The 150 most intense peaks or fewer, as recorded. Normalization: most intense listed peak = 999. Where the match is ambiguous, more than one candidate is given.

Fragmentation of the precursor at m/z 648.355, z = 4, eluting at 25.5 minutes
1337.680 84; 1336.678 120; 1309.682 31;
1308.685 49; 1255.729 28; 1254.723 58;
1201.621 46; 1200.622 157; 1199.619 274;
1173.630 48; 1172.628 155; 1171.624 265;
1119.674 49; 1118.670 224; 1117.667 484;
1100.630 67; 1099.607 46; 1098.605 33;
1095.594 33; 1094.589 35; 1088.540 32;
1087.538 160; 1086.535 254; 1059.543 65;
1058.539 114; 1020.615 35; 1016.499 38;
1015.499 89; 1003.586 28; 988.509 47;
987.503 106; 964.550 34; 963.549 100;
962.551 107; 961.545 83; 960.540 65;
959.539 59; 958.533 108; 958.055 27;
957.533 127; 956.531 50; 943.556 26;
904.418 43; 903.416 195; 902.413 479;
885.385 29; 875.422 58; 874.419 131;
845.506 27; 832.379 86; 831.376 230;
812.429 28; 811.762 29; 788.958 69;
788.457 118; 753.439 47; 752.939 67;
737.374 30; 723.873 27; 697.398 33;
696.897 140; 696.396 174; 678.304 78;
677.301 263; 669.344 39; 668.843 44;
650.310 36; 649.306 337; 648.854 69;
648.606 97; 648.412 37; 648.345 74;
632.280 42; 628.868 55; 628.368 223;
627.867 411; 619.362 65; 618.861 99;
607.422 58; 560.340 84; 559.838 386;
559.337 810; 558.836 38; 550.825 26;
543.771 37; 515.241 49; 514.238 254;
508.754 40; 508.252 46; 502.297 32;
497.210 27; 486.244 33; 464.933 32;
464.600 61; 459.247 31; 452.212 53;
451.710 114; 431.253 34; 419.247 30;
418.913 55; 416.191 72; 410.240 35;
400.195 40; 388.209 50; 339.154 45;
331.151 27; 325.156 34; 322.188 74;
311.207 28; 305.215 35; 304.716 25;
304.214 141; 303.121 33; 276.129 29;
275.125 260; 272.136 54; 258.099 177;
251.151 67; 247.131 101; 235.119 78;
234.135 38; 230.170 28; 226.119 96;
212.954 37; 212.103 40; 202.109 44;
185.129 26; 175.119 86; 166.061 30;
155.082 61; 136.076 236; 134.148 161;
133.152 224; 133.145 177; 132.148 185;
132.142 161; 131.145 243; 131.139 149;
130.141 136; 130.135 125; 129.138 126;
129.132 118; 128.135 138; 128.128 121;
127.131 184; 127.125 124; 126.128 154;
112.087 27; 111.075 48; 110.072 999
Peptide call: RDQNYPGAIAIHHPNVAEK[TMTpro]R (confidence 0.99)
Modified residues: a TMTpro tag on K19; Formula: C107[13C]7H181N35[15N]2O32; Calculated mass: 2589.3849 Da; Backbone bonds with an ion: 14 of 19
Explained peaks: 110.072 Imm-H, 111.075 Imm-H isotope, 112.087 Imm-R-17, 126.128 tag reporter, 127.125 tag reporter, 127.131 tag reporter, 128.128 tag reporter, 128.135 tag reporter, 129.132 tag reporter, 129.138 tag reporter, 130.135 tag reporter, 130.141 tag reporter, 131.139 tag reporter, 131.145 tag reporter, 132.142 tag reporter, 132.148 tag reporter, 133.145 tag reporter, 133.152 tag reporter, 134.148 tag reporter, 136.076 Imm-Y, 155.082 internal PG, 175.119 y1, 185.129 internal AI, 212.103 internal PN, 226.119 internal PGA, 235.119 internal HP, 247.131 internal HH-28, 251.151 internal IH, 272.136 b2, 275.125 internal HH, 276.129 internal HH isotope, 304.214 y2(2+), 304.716 y2(2+) isotope, 305.215 tag ion, 322.188 internal AIH, 339.154 b5(2+), 388.209 internal IHH, 400.195 b3, 410.240 internal PGAIA, 416.191 b7(2+), 418.913 y8(3+), 419.247 y8(3+) isotope, 451.710 b8(2+), 452.212 b8(2+) isotope, 459.247 internal AIHH, 464.600 y9(3+), 464.933 y9(3+) isotope, 486.244 a4, 497.210 b4-17, 502.297 y10(3+), 508.252 b9(2+), 508.754 b9(2+) isotope, 514.238 b4, 515.241 b4 isotope, 543.771 b10(2+), 550.825 y7-17(2+), 559.337 y7(2+), 559.838 y7(2+) isotope, 560.340 y7(2+) 2nd isotope, 607.422 y2, 618.861 y8-18(2+), 619.362 y8-18(2+) isotope, 627.867 y8(2+), 628.368 y8(2+) isotope, 628.868 y8(2+) 2nd isotope, 649.306 a5, 650.310 a5 isotope, 668.843 b12(2+), 669.344 b12(2+) isotope, 677.301 b5, 678.304 b5 isotope, 696.396 y9(2+), 696.897 y9(2+) isotope, 697.398 y9(2+) 2nd isotope, 737.374 b13(2+), 752.939 y10(2+), 753.439 y10(2+) isotope, 788.457 y11(2+), 788.958 y11(2+) isotope, 831.376 b7, 832.379 b7 isotope, 874.419 a8, 875.422 a8 isotope, 885.385 b8-17, 902.413 b8, 903.416 b8 isotope, 904.418 b8 2nd isotope, 943.556 internal PNVAEK[TMTpro], 987.503 a9, 988.509 a9 isotope, 1003.586 y6-17, 1015.499 b9, 1016.499 b9 isotope, 1020.615 y6, 1058.539 a10, 1059.543 a10 isotope, 1086.535 b10, 1087.538 b10 isotope, 1088.540 b10 2nd isotope, 1100.630 y7-17, 1117.667 y7, 1118.670 y7 isotope, 1119.674 y7 2nd isotope, 1171.624 a11, 1172.628 a11 isotope, 1173.630 a11 2nd isotope, 1199.619 b11, 1200.622 b11 isotope, 1201.621 b11 2nd isotope, 1254.723 y8, 1255.729 y8 isotope, 1308.685 a12, 1309.682 a12 isotope, 1336.678 b12, 1337.680 b12 isotope

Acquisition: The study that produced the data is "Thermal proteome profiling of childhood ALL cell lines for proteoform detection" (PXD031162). The sample is from Homo sapiens. Recorded for this sample: material: cells; health: childhood B cell precursor acute lymphoblastic leukemia; extract: soluble protein after heat treatment; fraction: 55. The protein sample was treated with trypsin for digestion. Instrument: Q Exactive HF; fragmentation: HCD.